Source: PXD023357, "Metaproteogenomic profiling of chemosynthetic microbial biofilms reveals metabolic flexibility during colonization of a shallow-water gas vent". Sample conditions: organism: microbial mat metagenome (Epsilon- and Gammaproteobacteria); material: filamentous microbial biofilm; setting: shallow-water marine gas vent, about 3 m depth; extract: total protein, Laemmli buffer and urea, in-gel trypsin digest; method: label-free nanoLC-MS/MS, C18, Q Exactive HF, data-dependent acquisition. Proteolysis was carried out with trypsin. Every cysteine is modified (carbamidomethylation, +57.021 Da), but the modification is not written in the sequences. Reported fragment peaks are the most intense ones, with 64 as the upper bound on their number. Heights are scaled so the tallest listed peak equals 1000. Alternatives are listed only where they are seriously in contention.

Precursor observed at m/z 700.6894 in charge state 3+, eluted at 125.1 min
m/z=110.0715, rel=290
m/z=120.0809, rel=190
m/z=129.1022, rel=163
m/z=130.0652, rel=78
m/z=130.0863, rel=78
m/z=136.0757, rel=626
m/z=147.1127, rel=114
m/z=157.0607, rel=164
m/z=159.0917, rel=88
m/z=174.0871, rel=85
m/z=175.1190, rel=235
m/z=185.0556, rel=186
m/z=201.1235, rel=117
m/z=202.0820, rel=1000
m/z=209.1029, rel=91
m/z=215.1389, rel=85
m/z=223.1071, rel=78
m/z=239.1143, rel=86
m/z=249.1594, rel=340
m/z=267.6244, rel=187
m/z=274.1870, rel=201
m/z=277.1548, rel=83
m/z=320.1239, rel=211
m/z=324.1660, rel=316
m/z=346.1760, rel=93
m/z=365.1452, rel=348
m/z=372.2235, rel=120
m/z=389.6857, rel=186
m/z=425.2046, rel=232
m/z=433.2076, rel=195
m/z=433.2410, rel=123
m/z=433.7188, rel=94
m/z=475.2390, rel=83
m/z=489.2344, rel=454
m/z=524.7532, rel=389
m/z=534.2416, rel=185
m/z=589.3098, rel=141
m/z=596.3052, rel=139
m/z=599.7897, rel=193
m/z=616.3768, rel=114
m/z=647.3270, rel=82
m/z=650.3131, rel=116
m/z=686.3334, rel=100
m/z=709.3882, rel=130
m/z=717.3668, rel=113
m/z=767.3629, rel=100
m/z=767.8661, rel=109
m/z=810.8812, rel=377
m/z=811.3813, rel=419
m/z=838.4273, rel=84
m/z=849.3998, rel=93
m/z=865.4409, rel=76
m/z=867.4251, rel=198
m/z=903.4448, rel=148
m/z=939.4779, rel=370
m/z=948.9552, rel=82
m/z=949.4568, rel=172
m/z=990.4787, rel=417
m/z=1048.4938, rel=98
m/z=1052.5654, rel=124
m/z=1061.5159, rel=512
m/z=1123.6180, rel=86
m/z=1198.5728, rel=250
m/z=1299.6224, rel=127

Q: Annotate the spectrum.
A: 110.0715 = imm(H), 129.1022 = y(1)-H2O, 130.0863 = y(1)-NH3, 136.0757 = imm(Y), 147.1127 = y(1), 201.1235 = y(2)-NH3, 267.6244 = b(5)(2+), 324.1660 = b(6)(2+), 389.6857 = b(7)(2+), 425.2046 = b(8)(2+), 433.2410 = y(4), 489.2344 = b(9)(2+), 524.7532 = b(10)(2+), 534.2416 = b(5), 596.3052 = y(5), 647.3270 = b(6), 709.3882 = y(6), 838.4273 = y(7), 849.3998 = b(8), 939.4779 = y(8), 1048.4938 = b(10), 1052.5654 = y(9)

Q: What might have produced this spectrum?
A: HSTAHLMAQAITELYTNAK
Conf.: firm
Likely co-fragmented peptide: SNYISYATHASWQWEVR [z=3] - 175.1190 = y(1), 202.0820 = b(2), 274.1870 = y(2), 365.1452 = b(3), 589.3098 = y(4), 717.3668 = y(5), 903.4448 = y(6), 990.4787 = y(7), 1061.5159 = y(8), 1198.5728 = y(9), 1299.6224 = y(10)